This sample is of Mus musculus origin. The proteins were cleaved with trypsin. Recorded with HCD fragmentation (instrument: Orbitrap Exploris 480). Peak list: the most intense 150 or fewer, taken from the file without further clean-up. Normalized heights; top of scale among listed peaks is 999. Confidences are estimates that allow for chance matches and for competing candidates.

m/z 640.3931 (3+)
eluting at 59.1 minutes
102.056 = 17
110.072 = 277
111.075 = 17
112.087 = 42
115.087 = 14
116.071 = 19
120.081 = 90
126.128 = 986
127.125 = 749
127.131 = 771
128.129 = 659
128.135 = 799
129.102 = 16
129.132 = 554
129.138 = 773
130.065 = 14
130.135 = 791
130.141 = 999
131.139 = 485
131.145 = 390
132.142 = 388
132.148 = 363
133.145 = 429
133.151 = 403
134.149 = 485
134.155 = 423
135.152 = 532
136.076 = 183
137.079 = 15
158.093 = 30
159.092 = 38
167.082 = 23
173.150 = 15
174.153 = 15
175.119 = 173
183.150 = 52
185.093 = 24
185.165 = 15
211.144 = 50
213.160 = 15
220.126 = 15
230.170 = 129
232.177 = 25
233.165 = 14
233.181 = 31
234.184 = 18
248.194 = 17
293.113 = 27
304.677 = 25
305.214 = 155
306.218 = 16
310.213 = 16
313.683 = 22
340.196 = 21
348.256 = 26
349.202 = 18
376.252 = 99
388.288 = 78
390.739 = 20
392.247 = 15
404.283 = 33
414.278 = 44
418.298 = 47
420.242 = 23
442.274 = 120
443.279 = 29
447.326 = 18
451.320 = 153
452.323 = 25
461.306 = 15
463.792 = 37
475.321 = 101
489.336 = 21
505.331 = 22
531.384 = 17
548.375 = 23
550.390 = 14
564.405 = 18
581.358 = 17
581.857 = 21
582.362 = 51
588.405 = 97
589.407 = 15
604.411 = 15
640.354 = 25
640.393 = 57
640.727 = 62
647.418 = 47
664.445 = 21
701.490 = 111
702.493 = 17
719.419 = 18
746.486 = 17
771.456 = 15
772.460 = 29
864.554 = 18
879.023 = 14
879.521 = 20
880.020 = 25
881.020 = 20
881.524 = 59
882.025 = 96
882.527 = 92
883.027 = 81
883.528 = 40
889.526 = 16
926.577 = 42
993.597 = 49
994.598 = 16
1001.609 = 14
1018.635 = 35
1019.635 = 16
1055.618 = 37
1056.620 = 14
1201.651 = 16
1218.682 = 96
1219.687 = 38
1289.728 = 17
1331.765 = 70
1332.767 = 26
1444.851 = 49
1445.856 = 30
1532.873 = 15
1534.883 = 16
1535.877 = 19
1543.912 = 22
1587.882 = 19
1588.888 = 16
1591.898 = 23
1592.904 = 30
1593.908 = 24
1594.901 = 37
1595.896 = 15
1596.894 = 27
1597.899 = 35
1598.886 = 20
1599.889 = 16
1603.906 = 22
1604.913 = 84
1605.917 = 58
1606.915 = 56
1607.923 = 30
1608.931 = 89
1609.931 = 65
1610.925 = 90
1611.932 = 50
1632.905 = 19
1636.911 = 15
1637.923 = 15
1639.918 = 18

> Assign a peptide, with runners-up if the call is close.
(tmtpro)-AVLLYEYVGK(tmtpro)R (confidence 99%)

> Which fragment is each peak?
y1 (175.119) | y3 (664.445) | y5 (926.577) | y5^2 (463.792) | y6 (1055.618) | y7 (1218.682) | y8 (1331.765) | y9 (1444.851) | y10 (1543.912) | y10^2 (772.460) | b1 (376.252) | b2 (475.321) | b3 (588.405) | b4 (701.490) | b5 (864.554) | b6 (993.597) | y1-NH3 (158.093) | y2-H2O (589.407) | y3-NH3 (647.418) | y4-NH3 (746.486) | y7-NH3 (1201.651) | a1 (348.256) | a2 (447.326) | prec^3 (640.393) | imm(E) (102.056) | imm(R-NH3) (112.087) | imm(Y) (136.076) | intact tag (305.214) | tag reporter (126.128) | tag reporter (127.125) | tag reporter (127.131) | tag reporter (128.129) | tag reporter (128.135) | tag reporter (129.132) | tag reporter (129.138) | tag reporter (130.135) | tag reporter (130.141) | tag reporter (131.139) | tag reporter (131.145) | tag reporter (132.142) | tag reporter (132.148) | tag reporter (133.145) | tag reporter (133.151) | tag reporter (134.149) | tag reporter (134.155) | tag reporter (135.152) | imm(Y) 13C (137.079) | intact tag 13C (306.218) | prec^3 13C (640.727) | b4 13C (702.493) | b6 13C (994.598) | y6 13C (1056.620) | y7 13C (1219.687) | y8 13C (1332.767) | y9 13C (1445.856)

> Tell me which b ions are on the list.
b1, b2, b3, b4, b5 and b6.

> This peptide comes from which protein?
Protein NATD1 (Natd1, Q9DBW3), residues 38 to 48.

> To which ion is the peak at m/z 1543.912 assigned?
That peak, m/z 1543.912, is y10: the last 10 residues (VLLYEYVGKR), charge 1+.

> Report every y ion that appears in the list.
y1, y3, y5, y6, y7, y8, y9 and y10.